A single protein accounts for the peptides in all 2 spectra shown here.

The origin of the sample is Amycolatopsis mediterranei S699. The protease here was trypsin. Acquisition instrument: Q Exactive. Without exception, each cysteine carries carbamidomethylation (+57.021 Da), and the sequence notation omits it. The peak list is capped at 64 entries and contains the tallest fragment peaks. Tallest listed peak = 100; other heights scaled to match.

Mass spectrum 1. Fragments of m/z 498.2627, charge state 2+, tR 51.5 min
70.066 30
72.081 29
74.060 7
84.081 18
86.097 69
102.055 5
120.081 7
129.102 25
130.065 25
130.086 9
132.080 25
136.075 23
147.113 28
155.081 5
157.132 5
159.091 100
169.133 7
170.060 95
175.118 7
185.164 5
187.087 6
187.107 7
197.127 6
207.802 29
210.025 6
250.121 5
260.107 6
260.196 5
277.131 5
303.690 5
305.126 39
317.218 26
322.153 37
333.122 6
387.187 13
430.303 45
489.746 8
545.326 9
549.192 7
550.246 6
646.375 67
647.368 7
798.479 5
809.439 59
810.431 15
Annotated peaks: y1 +K (147.11) | y2 +I (260.20) | y3 +G (317.22) | y4 +L (430.30) | y5 +D (545.33) | y6 +T (646.38) | y7 +Y (809.44) | y1-H2O (129.10) | y1-NH3 (130.09) | a2 (322.15) | precursor-NH3^2+ (489.75) | TDLG internal (387.19) | Imm-T (74.06) | Imm-K-NH3 (84.08) | Imm-L/I (86.10) | Imm-Y (136.08) | Imm-W (159.09)
Proposed peptides: {"WYTDLGIK": 0.99}

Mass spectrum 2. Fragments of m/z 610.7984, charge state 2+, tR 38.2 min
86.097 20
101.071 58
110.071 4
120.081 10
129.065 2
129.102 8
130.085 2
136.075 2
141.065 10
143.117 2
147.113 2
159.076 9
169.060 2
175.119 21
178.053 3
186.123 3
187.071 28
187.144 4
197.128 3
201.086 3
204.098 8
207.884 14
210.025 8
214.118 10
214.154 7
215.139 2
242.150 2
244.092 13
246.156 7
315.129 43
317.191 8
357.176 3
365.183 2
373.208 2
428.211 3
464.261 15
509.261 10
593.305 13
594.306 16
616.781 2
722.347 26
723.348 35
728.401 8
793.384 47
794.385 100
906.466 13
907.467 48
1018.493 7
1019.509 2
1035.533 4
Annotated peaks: y1 +R (175.12) | y2 +A (246.16) | y3 +A (317.19) | y4 +F (464.26) | y5 +E (593.31) | y6 +E (722.35) | y7 +A (793.38) | y8 +L (906.47) | b2 +AD (187.07) | b3 +Q (315.13) | b4 +L (428.21) | b2-H2O (169.06) | a2 (159.08) | AE internal (201.09) | QL-CO internal (214.15) | QL internal (242.15) | DQ internal (244.09) | DQL internal (357.18) | Imm-L/I (86.10) | Imm-Q (101.07) | Imm-F (120.08)
Proposed peptides: {"ADQLAEEFAAR": 0.99}

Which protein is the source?
Glycine--tRNA ligase (glyQS, A0A9R0P2W5).

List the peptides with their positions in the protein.
ADQLAEEFAAR (100-110), WYTDLGIK (238-245).

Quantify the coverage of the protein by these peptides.
In residues: 19 of 462, or 4%.